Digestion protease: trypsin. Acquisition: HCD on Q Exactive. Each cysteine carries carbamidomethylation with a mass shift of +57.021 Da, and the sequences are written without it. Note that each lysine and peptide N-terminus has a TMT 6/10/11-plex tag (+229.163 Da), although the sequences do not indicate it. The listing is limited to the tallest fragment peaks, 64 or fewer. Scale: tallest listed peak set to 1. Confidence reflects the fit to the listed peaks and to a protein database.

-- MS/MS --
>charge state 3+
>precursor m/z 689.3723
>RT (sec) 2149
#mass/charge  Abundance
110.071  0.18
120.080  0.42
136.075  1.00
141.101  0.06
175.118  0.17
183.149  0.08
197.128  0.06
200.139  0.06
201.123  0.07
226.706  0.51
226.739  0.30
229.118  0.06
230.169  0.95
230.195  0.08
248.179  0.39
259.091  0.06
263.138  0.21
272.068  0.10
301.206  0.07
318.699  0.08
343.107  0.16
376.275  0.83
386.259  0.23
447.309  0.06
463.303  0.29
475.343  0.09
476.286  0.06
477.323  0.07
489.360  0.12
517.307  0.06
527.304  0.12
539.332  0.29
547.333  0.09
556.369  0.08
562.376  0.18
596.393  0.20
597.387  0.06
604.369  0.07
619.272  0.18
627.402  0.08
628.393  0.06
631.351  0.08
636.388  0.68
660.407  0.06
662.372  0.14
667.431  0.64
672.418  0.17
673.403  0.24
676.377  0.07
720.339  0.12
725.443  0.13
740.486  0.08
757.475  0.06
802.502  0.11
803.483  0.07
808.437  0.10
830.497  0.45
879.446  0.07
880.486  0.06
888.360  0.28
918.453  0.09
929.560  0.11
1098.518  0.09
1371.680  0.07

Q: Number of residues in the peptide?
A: Residues: 15.

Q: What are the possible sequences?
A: GVPLAYVEEAGDPYK, 0.99

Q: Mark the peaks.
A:
136.08: imm. Y
230.17: whole tag
318.70: y3 2+
376.28: y1
386.26: b2
539.33: y2
596.39: b4
597.39: b4 isotope
636.39: y3
667.43: b5
802.50: a6
808.44: y5
830.50: b6
929.56: b7

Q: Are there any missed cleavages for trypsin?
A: None were missed.

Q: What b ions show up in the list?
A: b2, b4, b5, b6 and b7.

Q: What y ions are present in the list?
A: y1, y2, y3 and y5.

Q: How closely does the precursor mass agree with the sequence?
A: A theoretical m/z of 689.3785 puts the error at -9.0 ppm.